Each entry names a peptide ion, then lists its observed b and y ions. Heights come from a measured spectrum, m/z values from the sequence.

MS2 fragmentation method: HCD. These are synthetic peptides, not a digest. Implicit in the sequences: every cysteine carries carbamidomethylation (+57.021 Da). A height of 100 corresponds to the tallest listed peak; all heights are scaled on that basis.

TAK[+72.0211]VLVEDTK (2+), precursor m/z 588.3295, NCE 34
Peak: 147.113 / 14 = y(1), Peak: 173.092 / 18 = b(2), Peak: 248.160 / 50 = y(2), Peak: 363.187 / 21 = y(3), Peak: 373.208 / 74 = b(3), Peak: 472.277 / 10 = b(4),
Peak: 492.230 / 35 = y(4), Peak: 502.287 / 6 = y(8)^2+, Peak: 537.806 / 1 = y(9)^2+, Peak: 585.361 / 3 = b(5), Peak: 591.298 / 43 = y(5), Peak: 704.383 / 100 = y(6),
Peak: 803.451 / 82 = y(7), Peak: 1003.567 / 40 = y(8), Peak: 1074.604 / 4 = y(9)

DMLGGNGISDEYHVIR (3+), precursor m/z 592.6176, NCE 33
Peak: 175.119 / 21 = y(1), Peak: 247.075 / 72 = b(2), Peak: 262.669 / 2 = y(4)^2+, Peak: 288.203 / 20 = y(2), Peak: 344.200 / 4 = y(5)^2+, Peak: 360.159 / 4 = b(3),
Peak: 387.271 / 15 = y(3), Peak: 417.180 / 3 = b(4), Peak: 466.235 / 4 = y(7)^2+, Peak: 509.751 / 21 = y(8)^2+, Peak: 524.330 / 24 = y(4), Peak: 566.293 / 9 = y(9)^2+,
Peak: 594.804 / 16 = y(10)^2+, Peak: 651.826 / 6 = y(11)^2+, Peak: 680.336 / 14 = y(12)^2+, Peak: 687.394 / 17 = y(5), Peak: 708.847 / 36 = y(13)^2+, Peak: 765.389 / 16 = y(14)^2+,
Peak: 816.436 / 20 = y(6), Peak: 931.463 / 23 = y(7), Peak: 1018.495 / 100 = y(8), Peak: 1131.579 / 9 = y(9), Peak: 1188.601 / 9 = y(10)

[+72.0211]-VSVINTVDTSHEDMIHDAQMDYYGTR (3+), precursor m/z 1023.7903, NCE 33
Peak: 172.097 / 32 = b(1), Peak: 175.119 / 100 = y(1), Peak: 259.129 / 53 = b(2), Peak: 330.161 / 22 = y(5)^2+, Peak: 333.188 / 25 = y(3), Peak: 358.197 / 62 = b(3),
Peak: 659.315 / 67 = y(5), Peak: 774.342 / 29 = y(6), Peak: 1104.478 / 60 = y(9), Peak: 1219.505 / 53 = y(10), Peak: 1300.045 / 24 = y(22)^2+, Peak: 1356.564 / 55 = y(11),
Peak: 1356.587 / 55 = y(23)^2+

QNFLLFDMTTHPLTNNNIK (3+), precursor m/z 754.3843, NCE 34
Peak: 147.113 / 21 = y(1), Peak: 243.109 / 23 = b(2), Peak: 260.197 / 9 = y(2), Peak: 374.240 / 7 = y(3), Peak: 390.177 / 16 = b(3), Peak: 457.259 / 5 = y(8)^2+,
Peak: 488.283 / 4 = y(4), Peak: 503.261 / 4 = b(4), Peak: 525.788 / 5 = y(9)^2+, Peak: 602.326 / 6 = y(5), Peak: 626.836 / 5 = y(11)^2+, Peak: 692.356 / 6 = y(12)^2+,
Peak: 703.373 / 14 = y(6), Peak: 749.870 / 7 = y(13)^2+, Peak: 816.457 / 7 = y(7), Peak: 823.404 / 20 = y(14)^2+, Peak: 879.946 / 12 = y(15)^2+, Peak: 913.510 / 100 = y(8),
Peak: 936.488 / 8 = y(16)^2+, Peak: 1001.478 / 10 = b(17)^2+, Peak: 1050.569 / 12 = y(9), Peak: 1151.617 / 10 = y(10), Peak: 1252.664 / 8 = y(11), Peak: 1383.705 / 4 = y(12),
Peak: 1498.732 / 5 = y(13), Peak: 1645.800 / 5 = y(14)